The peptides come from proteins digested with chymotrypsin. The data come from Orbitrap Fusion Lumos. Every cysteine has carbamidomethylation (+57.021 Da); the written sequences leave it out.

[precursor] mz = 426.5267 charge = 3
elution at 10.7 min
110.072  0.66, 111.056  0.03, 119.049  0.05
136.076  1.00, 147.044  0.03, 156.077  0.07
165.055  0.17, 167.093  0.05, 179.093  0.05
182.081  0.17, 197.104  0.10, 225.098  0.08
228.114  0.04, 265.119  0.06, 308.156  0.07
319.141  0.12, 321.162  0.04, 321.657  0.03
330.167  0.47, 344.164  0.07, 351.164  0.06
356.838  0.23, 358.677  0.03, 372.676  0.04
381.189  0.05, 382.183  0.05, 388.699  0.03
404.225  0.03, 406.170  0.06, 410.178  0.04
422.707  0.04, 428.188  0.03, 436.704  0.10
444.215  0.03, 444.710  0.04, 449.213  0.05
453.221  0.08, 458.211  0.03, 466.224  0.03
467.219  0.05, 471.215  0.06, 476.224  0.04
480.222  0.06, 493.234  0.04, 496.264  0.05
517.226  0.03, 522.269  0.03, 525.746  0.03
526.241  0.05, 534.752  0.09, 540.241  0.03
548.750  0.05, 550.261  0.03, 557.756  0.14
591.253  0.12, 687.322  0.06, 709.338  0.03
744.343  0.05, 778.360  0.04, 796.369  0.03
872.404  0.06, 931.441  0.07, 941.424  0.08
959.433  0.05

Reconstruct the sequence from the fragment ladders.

Precursor record: m/z 426.5267 | charge 3+ | neutral mass 1276.558 Da.

Series: y; read from: C-terminus; start: water plus a proton (19.018):
y1 182.081: +163.063 = Y
y2 319.141: +137.060 = H
y3 406.170: +87.029 = S
y5 591.253: +185.083 = a gap, perhaps A + N, or G + Q
End of the y ladder to MH+: 686.31 = unidentified residues

We read the b series from the N-terminus, starting from a proton (1.007):
b(n) 449.213: +448.206 = unidentified residues
b(n) 550.261: +101.048 = T
b(n) 687.322: +137.061 = H
b(n) 744.343: +57.021 = G
b(n) 872.404: +128.061 = Q
b(n) 959.433: +87.029 = S
From the final b ion to the whole peptide (MH+ minus water): 300.12 = a gap, perhaps H + Y, or N + W

That gives [gap 448.206]THGQSHY; these steps do not settle the rest.

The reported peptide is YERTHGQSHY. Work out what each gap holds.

448.206: YER, 448.207 by calculation
Peptide mass: 1276.558 Da (calculated).

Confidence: 0.99
Peaks accounted for: 182.081 -> y1+ | 319.141 -> y2+ | 406.170 -> y3+ | 591.253 -> y5+ | 493.234 -> y8++ | 557.756 -> y9++ | 449.213 -> b3+ | 550.261 -> b4+ | 687.322 -> b5+ | 344.164 -> b5++ | 744.343 -> b6+ | 372.676 -> b6++ | 872.404 -> b7+ | 436.704 -> b7++ | 959.433 -> b8+ | 480.222 -> b8++ | 548.750 -> b9++ | 428.188 -> b7-NH3++ | 941.424 -> b8-H2O+ | 471.215 -> b8-H2O++ | 540.241 -> b9-NH3++ | 265.119 -> a2+ | 522.269 -> a4+ | 931.441 -> a8+ | 197.104 -> int SH-CO | 225.098 -> int SH | 410.178 -> int HGQS | 110.072 -> imm. H | 136.076 -> imm. Y